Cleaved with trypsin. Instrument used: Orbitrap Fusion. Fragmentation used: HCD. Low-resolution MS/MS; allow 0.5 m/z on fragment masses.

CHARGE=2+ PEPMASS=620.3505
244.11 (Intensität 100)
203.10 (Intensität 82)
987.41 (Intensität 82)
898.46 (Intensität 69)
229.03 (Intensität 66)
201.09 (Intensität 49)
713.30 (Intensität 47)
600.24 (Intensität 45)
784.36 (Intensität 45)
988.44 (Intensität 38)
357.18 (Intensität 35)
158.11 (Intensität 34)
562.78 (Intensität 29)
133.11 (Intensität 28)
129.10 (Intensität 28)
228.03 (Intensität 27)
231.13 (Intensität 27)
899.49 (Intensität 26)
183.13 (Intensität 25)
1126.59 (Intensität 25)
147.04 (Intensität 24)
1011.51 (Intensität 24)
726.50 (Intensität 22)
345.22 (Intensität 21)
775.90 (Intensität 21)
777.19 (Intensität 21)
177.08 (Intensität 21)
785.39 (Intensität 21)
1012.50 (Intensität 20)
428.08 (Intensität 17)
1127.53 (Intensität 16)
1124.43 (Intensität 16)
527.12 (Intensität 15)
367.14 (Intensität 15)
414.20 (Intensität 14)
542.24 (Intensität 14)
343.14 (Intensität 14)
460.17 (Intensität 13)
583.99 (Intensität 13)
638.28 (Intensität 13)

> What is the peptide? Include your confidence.
* LDLNALNELPK: 99%

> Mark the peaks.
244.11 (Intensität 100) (y2)
203.10 (Intensität 82) (unassigned)
987.41 (Intensität 82) (unassigned)
898.46 (Intensität 69) (y8)
229.03 (Intensität 66) (b2)
201.09 (Intensität 49) (a2)
713.30 (Intensität 47) (y6)
600.24 (Intensität 45) (y5)
784.36 (Intensität 45) (y7)
988.44 (Intensität 38) (unassigned)
357.18 (Intensität 35) (y3)
158.11 (Intensität 34) (unassigned)
562.78 (Intensität 29) (unassigned)
133.11 (Intensität 28) (unassigned)
129.10 (Intensität 28) (y1-H2O)
228.03 (Intensität 27) (unassigned)
231.13 (Intensität 27) (unassigned)
899.49 (Intensität 26) (y8 iso1)
183.13 (Intensität 25) (unassigned)
1126.59 (Intensität 25) (y10)
147.04 (Intensität 24) (y1)
1011.51 (Intensität 24) (y9)
726.50 (Intensität 22) (unassigned)
345.22 (Intensität 21) (unassigned)
775.90 (Intensität 21) (unassigned)
777.19 (Intensität 21) (unassigned)
177.08 (Intensität 21) (unassigned)
785.39 (Intensität 21) (y7 iso1)
1012.50 (Intensität 20) (unassigned)
428.08 (Intensität 17) (unassigned)
1127.53 (Intensität 16) (y10 iso1)
1124.43 (Intensität 16) (unassigned)
527.12 (Intensität 15) (b5)
367.14 (Intensität 15) (unassigned)
414.20 (Intensität 14) (unassigned)
542.24 (Intensität 14) (unassigned)
343.14 (Intensität 14) (unassigned)
460.17 (Intensität 13) (unassigned)
583.99 (Intensität 13) (unassigned)
638.28 (Intensität 13) (unassigned)

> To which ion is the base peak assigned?
The annotation at m/z 244.11 is y2, which stands for the last 2 residues (PK), charge 1+.

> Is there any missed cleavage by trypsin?
There are none.

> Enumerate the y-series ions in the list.
y1, y2, y3, y5, y6, y7, y8, y9 and y10.

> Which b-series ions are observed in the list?
b2 and b5.